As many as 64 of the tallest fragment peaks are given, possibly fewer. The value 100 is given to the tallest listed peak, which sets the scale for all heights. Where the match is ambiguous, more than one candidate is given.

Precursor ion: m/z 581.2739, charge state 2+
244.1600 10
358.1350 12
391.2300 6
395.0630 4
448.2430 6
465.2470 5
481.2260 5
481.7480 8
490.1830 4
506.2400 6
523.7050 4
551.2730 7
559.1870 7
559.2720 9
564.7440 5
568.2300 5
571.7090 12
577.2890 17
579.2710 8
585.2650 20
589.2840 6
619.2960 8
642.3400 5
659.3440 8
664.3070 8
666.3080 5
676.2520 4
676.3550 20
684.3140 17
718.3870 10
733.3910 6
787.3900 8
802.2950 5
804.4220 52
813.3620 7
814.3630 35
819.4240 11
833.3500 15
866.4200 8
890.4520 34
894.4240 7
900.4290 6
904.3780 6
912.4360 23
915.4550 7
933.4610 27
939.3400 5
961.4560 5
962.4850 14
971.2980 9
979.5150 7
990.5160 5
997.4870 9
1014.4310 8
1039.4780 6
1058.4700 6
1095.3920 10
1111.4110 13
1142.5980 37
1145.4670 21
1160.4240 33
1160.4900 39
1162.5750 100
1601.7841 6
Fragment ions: 244.1600: y2 | 391.2300: y3 | 577.2890: y5 | 676.3550: y6 | 804.4220: y7 | 933.4610: y8 | 358.1350: b3 | 585.2650: b5 | 659.3440: y6-NH3 | 787.3900: y7-NH3 | 915.4550: y8-H2O | 568.2300: b5-NH3
Sequence: NNEQVEGFPK
ID confidence: 0.99
Calculated monoisotopic mass: 1160.5462 Da
Protein match: Elongation factor 3 (PDIGIT_LOCUS7130, A0A9W4UFS0)
Position in protein: 490-499

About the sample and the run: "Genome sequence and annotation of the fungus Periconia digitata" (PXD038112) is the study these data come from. Sample: Periconia digitata. Enzyme: trypsin. Spectra from timsTOF Pro.